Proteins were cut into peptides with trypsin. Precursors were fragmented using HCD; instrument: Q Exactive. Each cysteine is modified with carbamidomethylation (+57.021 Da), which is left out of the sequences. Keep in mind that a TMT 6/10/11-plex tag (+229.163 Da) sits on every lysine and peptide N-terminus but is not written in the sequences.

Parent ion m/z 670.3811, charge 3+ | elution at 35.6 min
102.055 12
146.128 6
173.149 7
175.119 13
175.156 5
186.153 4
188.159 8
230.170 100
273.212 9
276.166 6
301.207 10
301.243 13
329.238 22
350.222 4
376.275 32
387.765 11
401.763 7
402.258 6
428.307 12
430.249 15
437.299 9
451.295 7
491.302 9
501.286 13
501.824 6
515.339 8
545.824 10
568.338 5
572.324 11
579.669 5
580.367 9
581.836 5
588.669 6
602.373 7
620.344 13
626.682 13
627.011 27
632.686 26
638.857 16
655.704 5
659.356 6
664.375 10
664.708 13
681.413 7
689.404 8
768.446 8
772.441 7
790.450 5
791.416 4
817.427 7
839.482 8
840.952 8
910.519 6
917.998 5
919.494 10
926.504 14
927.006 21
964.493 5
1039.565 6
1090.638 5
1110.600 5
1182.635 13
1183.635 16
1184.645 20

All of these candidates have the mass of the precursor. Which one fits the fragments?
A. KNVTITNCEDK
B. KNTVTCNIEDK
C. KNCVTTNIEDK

B, sequence KNTVTCNIEDK. Match counts for b and y ions: 5 for A, 9 for B and 6 for C.

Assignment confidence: almost certain, 99%
Fragment ions: 102.06 immonium E, 230.17 whole tag, 376.28 y1, 401.76 b3++, 451.30 b4++, 491.30 y2, 501.82 b5++, 581.84 b6++, 620.34 y3, 638.86 b7++, 664.38 p-H2O+++, 664.71 p-NH3+++, 817.43 b10++
Another precursor seems to contribute: AEAASTGFK, 2+, precursor 670.38. Ions: 430.25 b2, 501.29 b3, 572.32 b4, 580.37 y3, 659.36 b5, 681.41 y4, 768.45 y5, 839.48 y6, 910.52 y7, 964.49 b8, 1039.57 y8